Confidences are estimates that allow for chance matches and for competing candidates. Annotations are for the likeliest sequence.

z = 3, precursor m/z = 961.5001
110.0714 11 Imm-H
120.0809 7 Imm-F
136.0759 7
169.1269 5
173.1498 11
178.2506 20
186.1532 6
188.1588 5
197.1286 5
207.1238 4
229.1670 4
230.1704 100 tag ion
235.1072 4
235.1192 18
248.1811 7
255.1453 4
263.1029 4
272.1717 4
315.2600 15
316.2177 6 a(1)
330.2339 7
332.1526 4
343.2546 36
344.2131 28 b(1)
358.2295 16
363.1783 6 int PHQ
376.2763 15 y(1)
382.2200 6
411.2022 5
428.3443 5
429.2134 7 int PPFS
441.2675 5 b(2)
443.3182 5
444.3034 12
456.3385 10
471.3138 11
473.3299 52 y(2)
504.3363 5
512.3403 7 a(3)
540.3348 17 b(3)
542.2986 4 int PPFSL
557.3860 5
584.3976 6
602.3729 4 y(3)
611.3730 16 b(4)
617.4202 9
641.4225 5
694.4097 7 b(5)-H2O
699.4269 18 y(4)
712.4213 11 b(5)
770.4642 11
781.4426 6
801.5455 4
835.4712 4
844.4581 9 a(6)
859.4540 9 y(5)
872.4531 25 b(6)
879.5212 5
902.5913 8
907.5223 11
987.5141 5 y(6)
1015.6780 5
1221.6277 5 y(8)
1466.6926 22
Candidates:
#1 (tmt)-NPVATC(cam)PPFSLFTPHQC(cam)PEPK(tmt) 99%
PTMs: a TMT 6/10/11-plex tag on the N-terminus, carbamidomethylation on C6, carbamidomethylation on C17 and a TMT 6/10/11-plex tag on K21
Molecular formula: C125[13C]8H202N30[15N]2O35S2
Theoretical neutral mass: 2881.4661 Da
Mass error: +4.3 ppm
Cleavages seen: 13 of 20
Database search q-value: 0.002
Measured neutral mass: 2881.478 Da
Residues the ladder does not order: P7-T13, P14-H15

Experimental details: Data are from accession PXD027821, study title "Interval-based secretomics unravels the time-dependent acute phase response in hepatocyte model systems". Organism(s): Homo sapiens. Recorded for this sample: material: secretome (cell culture supernatant). The protease used was trypsin. Run on Q Exactive.